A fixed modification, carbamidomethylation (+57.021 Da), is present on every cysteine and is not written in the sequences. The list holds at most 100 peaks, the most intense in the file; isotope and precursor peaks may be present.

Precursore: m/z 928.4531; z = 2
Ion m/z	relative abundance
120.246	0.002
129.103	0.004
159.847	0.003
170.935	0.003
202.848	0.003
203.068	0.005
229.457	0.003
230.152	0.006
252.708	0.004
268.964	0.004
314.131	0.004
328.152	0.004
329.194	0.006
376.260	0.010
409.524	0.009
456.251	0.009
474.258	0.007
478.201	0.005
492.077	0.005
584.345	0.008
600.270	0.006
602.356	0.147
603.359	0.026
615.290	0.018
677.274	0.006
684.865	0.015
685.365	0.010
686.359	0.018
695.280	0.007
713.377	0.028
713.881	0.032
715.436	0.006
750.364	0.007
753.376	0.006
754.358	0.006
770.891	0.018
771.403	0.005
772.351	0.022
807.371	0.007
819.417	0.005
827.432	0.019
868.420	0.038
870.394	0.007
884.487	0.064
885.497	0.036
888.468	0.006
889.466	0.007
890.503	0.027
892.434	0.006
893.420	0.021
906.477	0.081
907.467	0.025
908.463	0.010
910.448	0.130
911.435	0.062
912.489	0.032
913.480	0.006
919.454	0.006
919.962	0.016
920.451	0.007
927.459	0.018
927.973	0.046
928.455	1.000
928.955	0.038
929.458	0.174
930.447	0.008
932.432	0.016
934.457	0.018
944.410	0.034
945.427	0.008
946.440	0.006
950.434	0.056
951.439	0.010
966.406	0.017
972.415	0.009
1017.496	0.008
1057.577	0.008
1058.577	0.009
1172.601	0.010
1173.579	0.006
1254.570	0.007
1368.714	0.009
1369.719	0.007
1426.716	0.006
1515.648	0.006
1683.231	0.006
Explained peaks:
y3 +TKK	376.26
y5 +PE	602.36
y6 +I	715.44
y9 +NNN	1057.58
y10 +D	1172.60
y12 +PV	1368.71
y12(2+)	684.87
y13(2+) +G	713.38
y14(2+) +N[+0.9840]	770.89
y15(2+) +L	827.43
b2 +SD	203.07
b12	1254.57
y1-H2O	129.10
y5-H2O	584.35
precursor-H2O(2+)	919.45
int. PET	328.15
int. PETK	456.25
y5 iso1	603.36
y12(2+) iso1	685.37
y13(2+) iso1	713.88
y9 iso1	1058.58
y12 iso1	1369.72
ID: SDLN[+0.9840]GPVDNNNIPETKK (confidence 90%)
Modifications: deamidation on N4
Molecular formula: C77H126N22O31
Monoisotopic mass: 1854.8959 Da
Error: -2.3 ppm
Protein: Amyloid-beta A4 precursor protein-binding family A member 2 (APBA2, Q99767)
Location: 331-347
Residues the ladder does not order: S1-D2, P6-V7, P13-E14, T15-K17

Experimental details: Derived from Homo sapiens. Digestion enzyme: trypsin. The fragmentation method was HCD.